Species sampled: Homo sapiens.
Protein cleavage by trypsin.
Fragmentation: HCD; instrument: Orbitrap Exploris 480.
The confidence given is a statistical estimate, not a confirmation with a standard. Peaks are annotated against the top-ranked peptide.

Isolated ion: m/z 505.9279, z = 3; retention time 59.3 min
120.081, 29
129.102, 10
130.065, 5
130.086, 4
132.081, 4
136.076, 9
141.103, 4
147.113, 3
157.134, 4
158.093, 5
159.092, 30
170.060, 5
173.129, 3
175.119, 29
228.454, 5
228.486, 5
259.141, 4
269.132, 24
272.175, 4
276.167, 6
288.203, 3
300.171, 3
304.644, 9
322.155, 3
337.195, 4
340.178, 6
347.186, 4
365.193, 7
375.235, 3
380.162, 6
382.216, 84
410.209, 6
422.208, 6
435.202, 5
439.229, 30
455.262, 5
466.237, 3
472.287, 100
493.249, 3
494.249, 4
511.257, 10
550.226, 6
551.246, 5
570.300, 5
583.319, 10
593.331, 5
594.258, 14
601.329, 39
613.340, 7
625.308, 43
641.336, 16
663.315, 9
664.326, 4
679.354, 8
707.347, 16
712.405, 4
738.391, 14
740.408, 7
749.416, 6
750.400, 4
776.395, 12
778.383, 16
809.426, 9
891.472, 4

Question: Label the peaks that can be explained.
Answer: 175.12 y(1)+, 276.17 y(2)+, 439.23 y(3)+, 625.31 y(4)+, 738.39 y(5)+, 809.43 y(6)+, 365.19 b(3)+, 594.26 b(6)+, 707.35 b(7)+, 778.38 b(8)+, 891.47 b(9)+, 158.09 y(1)-NH3+, 259.14 y(2)-NH3+, 304.64 y(4)-NH3++, 347.19 b(3)-H2O+, 337.20 a(3)+, 679.35 a(7)+, 136.08 Imm-Y, 159.09 Imm-W

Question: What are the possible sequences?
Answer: NLHGDGIALWYTR (high, 99%)
Probably mixed in: ARDINAVLIDMER (3+), giving 435.20 y(3)+, 550.23 y(4)+, 570.30 b(5)+, 641.34 b(6)+, 663.32 y(5)+, 740.41 b(7)+, 776.40 y(6)+